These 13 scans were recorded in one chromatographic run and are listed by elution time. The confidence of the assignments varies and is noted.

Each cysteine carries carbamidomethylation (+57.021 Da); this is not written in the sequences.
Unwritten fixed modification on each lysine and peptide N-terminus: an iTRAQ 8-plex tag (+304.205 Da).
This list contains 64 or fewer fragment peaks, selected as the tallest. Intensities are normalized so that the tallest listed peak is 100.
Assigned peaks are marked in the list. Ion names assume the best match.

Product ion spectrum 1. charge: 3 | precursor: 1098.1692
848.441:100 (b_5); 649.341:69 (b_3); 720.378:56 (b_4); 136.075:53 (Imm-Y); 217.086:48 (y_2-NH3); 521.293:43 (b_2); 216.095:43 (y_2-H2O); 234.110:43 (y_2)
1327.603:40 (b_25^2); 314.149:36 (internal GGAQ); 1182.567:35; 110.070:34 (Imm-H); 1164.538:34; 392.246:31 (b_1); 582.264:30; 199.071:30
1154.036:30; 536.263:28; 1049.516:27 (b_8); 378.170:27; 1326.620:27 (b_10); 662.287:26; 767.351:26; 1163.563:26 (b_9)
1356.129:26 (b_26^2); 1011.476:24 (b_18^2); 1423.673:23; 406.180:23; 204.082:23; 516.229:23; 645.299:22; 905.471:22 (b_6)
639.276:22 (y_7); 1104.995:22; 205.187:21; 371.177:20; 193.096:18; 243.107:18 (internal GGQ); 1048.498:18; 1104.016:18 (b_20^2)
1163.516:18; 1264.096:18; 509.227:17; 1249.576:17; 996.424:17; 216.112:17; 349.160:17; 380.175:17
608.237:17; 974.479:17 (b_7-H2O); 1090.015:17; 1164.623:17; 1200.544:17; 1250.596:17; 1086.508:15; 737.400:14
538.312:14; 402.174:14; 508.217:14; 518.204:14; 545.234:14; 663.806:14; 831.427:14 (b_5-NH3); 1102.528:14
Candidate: SEQAQGSGNYGTSQGAHGGQVGYGAGYGGAQS - very likely, 90%
Modifications: only the fixed ones
Formula: C129[13C]7H202N43[15N]O52
Error: +4.2 ppm
Intensity explained: 50%
Bond coverage: 14 of 31

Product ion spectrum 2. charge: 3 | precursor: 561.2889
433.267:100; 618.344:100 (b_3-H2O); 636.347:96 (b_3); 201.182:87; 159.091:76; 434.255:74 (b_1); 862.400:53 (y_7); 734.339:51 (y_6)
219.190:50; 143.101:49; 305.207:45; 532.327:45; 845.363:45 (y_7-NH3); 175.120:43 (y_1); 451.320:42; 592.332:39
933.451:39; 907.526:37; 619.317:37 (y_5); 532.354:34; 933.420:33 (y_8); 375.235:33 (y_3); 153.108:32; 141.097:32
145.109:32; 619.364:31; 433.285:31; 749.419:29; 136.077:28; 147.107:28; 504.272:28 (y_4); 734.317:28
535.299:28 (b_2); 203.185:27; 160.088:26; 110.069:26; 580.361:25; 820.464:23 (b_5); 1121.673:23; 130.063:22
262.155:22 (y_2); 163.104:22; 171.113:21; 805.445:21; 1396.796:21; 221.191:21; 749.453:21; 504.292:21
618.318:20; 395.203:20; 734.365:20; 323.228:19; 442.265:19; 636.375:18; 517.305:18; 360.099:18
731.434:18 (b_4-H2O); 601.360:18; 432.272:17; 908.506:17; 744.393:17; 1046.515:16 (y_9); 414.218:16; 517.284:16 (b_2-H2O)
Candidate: ETTLAQDDEISR - near certain, 99%
Modifications: only the fixed ones
Formula: C62[13C]7H116N19[15N]O28
Error: -1.5 ppm
Intensity explained: 33%
Bond coverage: 11 of 11

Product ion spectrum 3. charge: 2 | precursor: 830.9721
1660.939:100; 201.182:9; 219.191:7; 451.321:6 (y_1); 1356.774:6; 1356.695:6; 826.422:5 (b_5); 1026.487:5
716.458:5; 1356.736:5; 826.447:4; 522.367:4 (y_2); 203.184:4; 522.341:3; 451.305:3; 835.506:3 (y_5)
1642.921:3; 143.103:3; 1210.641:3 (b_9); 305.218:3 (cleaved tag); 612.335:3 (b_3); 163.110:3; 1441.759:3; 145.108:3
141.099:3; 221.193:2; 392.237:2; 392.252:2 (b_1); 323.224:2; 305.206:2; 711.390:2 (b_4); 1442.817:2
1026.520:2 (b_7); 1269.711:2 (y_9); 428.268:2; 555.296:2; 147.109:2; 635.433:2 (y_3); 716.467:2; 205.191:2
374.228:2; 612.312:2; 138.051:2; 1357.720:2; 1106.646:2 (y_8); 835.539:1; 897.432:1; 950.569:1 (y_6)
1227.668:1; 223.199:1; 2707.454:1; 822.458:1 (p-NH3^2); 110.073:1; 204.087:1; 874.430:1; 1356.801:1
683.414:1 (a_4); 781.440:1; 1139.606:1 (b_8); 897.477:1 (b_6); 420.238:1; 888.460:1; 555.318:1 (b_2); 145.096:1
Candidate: SYGVDAEIAK - very likely, 90%
Modifications: only the fixed ones
Formula: C60[13C]14H121N17[15N]2O23
Error: +0.2 ppm
Intensity explained: 18%
Bond coverage: 9 of 9

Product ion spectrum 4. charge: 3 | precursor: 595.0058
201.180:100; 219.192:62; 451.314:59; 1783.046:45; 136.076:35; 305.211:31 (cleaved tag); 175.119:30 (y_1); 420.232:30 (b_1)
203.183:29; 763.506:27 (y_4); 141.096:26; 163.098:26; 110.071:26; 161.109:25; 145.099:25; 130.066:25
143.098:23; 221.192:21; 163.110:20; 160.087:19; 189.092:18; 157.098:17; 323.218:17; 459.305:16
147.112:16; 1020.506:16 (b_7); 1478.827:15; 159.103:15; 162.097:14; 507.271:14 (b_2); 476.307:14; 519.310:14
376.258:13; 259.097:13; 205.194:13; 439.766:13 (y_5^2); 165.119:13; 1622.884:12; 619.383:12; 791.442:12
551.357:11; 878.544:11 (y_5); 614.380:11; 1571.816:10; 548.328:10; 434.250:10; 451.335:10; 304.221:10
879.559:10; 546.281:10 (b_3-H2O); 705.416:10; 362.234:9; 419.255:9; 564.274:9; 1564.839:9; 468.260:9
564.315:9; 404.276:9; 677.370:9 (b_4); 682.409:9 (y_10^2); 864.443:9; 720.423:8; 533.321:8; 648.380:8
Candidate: DSGILDDVGKR - very likely, 90%
Modifications: only the fixed ones
Formula: C62[13C]14H131N21[15N]2O25
Error: -7.9 ppm
Intensity explained: 17%
Bond coverage: 6 of 10

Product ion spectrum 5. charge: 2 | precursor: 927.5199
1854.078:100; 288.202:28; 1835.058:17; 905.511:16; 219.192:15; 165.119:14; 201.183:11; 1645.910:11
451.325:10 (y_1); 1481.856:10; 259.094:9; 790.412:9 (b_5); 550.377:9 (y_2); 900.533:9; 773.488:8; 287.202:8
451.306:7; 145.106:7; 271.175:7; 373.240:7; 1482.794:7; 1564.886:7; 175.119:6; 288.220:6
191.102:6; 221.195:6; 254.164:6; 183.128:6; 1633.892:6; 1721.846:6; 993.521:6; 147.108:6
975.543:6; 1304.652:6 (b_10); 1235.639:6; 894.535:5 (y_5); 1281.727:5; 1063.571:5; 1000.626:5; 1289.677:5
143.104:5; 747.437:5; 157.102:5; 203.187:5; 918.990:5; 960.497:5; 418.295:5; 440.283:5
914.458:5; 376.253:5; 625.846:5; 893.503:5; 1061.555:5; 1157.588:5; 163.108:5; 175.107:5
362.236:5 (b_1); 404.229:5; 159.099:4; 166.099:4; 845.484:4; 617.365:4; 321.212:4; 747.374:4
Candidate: GEALDGITQDVK - likely, 65%; or LGYSTAEALAERLR - long shot, 10%; or another sequence or form - long shot, 25%
The fragments do not clearly separate these candidates.

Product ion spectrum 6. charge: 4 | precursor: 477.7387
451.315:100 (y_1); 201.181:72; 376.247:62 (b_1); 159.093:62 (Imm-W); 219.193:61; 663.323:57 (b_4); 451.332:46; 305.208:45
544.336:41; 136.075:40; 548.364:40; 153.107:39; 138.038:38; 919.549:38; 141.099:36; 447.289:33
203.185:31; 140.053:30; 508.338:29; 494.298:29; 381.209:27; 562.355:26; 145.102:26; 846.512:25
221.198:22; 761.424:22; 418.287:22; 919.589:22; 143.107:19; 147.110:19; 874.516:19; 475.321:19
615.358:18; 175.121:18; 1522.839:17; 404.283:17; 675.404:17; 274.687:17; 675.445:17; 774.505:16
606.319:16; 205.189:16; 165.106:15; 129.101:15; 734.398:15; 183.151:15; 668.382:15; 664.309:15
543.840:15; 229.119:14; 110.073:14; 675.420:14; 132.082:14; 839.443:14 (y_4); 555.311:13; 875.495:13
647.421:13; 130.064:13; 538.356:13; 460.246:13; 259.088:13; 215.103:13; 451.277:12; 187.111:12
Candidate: ADDGVFCDSWK - very likely, 90%
Modifications: only the fixed ones
Formula: C70[13C]14H126N20[15N]2O26S
Error: -4.6 ppm
Intensity explained: 18%
Bond coverage: 4 of 10

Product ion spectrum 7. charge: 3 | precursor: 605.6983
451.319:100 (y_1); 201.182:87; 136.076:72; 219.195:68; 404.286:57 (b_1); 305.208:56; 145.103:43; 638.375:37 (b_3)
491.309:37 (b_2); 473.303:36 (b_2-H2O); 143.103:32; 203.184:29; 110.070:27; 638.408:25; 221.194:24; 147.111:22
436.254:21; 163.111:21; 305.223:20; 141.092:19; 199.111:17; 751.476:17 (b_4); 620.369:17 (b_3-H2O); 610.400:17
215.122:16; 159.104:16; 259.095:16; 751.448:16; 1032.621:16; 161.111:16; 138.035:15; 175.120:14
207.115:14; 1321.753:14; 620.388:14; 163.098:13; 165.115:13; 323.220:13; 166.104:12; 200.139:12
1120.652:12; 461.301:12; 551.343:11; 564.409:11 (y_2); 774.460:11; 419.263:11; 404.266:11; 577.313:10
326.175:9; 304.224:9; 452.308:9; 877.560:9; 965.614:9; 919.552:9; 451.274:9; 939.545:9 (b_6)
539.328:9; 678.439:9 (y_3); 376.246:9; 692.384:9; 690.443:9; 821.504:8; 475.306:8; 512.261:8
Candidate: VSFISTPTNIK - near certain, 99%
Modifications: only the fixed ones
Formula: C69[13C]14H139N19[15N]2O23
Error: -1.8 ppm
Intensity explained: 24%
Bond coverage: 8 of 10

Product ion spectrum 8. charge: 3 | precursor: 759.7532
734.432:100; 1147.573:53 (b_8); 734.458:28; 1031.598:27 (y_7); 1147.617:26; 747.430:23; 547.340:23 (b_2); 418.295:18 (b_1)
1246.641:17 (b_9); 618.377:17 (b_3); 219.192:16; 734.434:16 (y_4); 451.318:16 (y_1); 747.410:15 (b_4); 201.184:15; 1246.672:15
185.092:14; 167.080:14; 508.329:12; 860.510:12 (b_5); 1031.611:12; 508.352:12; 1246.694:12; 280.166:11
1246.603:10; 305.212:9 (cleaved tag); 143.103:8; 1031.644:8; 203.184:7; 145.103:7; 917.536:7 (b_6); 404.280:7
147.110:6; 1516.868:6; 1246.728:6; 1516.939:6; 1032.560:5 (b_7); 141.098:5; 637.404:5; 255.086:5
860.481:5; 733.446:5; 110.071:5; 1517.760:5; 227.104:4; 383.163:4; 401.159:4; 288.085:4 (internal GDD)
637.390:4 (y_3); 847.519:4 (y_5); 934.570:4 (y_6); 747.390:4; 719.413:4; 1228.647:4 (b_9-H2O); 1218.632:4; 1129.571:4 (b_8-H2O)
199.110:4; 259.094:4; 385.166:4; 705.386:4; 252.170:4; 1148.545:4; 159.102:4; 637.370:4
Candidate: LEAELGDDVPSLPEGK - near certain, 99%
Modifications: only the fixed ones
Formula: C86[13C]14H165N23[15N]2O34
Error: +0.7 ppm
Intensity explained: 35%
Bond coverage: 14 of 15

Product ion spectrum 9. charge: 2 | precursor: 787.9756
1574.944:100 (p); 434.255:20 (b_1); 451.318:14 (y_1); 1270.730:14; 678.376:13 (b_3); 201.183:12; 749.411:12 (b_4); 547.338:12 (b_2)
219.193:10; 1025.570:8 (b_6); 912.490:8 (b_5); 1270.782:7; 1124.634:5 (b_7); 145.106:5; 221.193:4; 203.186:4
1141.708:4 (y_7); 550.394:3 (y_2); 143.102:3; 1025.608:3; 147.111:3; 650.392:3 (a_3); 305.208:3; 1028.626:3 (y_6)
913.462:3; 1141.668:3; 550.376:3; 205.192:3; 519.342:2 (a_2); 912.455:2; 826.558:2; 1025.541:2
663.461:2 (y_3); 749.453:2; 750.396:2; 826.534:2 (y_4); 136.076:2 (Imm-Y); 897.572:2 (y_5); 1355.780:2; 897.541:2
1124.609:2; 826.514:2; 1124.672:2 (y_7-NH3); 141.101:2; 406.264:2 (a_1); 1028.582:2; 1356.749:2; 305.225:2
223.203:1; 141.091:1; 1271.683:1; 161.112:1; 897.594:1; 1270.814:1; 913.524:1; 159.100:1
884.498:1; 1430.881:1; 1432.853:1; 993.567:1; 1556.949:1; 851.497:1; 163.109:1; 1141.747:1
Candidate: ELMAYLVK - near certain, 99%
Modifications: only the fixed ones
Formula: C59[13C]14H123N15[15N]2O18S
Error: +0.2 ppm
Intensity explained: 64%
Bond coverage: 7 of 7

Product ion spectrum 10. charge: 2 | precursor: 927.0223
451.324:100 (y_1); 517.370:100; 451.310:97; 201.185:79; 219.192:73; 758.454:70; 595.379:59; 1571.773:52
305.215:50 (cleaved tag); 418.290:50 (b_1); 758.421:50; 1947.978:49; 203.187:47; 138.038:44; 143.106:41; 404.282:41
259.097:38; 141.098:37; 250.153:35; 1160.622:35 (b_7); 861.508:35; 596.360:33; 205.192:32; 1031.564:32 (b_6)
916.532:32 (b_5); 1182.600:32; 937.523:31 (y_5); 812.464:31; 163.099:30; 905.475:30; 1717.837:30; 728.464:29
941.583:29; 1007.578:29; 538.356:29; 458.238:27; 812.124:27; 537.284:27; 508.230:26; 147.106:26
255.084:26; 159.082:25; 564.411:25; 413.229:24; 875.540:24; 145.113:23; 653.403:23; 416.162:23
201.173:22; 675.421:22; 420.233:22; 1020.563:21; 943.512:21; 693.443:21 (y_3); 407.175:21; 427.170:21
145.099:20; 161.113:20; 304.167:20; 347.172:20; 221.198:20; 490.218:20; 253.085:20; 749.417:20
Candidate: LQELQDELEK - very likely, 90%
Modifications: only the fixed ones
Formula: C67[13C]14H137N19[15N]2O27
Error: -5.5 ppm
Intensity explained: 15%
Bond coverage: 5 of 9

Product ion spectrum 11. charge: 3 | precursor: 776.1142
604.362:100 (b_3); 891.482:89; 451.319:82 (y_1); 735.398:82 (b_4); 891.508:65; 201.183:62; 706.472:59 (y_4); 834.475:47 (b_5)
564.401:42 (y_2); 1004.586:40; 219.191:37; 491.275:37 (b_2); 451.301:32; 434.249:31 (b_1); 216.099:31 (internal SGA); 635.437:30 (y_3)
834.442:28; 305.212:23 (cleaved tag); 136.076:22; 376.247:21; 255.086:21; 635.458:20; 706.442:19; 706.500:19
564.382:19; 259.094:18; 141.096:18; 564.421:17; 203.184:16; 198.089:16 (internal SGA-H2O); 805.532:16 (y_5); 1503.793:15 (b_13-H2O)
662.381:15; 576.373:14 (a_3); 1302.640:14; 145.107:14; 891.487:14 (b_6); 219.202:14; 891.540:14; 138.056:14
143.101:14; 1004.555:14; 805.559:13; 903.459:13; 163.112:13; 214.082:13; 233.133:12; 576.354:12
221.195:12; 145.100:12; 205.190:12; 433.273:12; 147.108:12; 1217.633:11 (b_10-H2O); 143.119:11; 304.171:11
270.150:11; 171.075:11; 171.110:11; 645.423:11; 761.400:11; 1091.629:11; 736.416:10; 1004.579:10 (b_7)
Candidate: EGLMVGISSGANTVAALK - near certain, 99%
Modifications: only the fixed ones
Formula: C87[13C]14H176N26[15N]2O31S
Error: +0.9 ppm
Intensity explained: 42%
Bond coverage: 12 of 17

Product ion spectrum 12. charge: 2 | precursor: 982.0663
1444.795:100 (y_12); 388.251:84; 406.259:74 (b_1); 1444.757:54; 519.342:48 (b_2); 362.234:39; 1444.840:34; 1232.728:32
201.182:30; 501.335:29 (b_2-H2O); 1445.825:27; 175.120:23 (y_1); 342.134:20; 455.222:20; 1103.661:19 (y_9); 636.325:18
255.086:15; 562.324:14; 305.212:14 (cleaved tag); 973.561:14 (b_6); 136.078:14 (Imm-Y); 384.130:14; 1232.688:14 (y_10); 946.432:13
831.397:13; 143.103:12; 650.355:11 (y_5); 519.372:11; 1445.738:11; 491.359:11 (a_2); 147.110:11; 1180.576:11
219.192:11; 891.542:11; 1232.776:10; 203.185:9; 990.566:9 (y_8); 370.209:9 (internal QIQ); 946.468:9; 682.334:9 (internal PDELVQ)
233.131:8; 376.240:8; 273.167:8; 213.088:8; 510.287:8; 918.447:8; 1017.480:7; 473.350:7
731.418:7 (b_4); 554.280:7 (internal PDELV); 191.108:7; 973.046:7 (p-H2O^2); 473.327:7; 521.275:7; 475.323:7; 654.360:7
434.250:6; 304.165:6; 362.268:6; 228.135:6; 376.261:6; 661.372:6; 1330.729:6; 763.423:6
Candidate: TIPDELVQIQAYIR - near certain, 99%
Modifications: only the fixed ones
Formula: C82[13C]7H147N22[15N]O26
Error: +4.5 ppm
Intensity explained: 38%
Bond coverage: 7 of 13

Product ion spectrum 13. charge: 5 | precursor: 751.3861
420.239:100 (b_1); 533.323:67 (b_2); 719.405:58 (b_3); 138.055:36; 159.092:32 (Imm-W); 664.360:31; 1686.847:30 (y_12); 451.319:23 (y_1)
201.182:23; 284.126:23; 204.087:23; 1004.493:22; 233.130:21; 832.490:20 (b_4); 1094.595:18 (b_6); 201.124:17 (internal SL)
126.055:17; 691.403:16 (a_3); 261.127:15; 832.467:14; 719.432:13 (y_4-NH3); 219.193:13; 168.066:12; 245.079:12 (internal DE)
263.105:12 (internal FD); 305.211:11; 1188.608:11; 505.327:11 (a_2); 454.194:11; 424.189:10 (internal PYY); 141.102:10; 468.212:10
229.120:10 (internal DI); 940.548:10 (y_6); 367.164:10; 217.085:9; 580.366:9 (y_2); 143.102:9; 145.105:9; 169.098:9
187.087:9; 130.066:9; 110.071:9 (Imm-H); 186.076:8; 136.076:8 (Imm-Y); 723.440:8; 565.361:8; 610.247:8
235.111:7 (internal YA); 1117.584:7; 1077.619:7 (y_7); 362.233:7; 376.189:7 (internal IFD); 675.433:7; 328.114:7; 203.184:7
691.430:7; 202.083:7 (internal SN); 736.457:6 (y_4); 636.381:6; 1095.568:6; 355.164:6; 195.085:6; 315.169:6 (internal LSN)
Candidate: DIWIFDIDETSLSNLPYYADHGFGVEK - very likely, 90%
Modifications: only the fixed ones
Formula: C160[13C]14H254N38[15N]2O52
Error: +1.9 ppm
Intensity explained: 53%
Bond coverage: 11 of 26

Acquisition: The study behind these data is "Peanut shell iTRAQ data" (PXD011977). Source organism: Arachis hypogaea. Conditions of this sample: run type: fraction series; material: shell; extract: high-pH reversed-phase peptide fraction; itraq channels: mixed treatment conditions. The sample was digested using trypsin. Acquisition was done on TripleTOF 5600.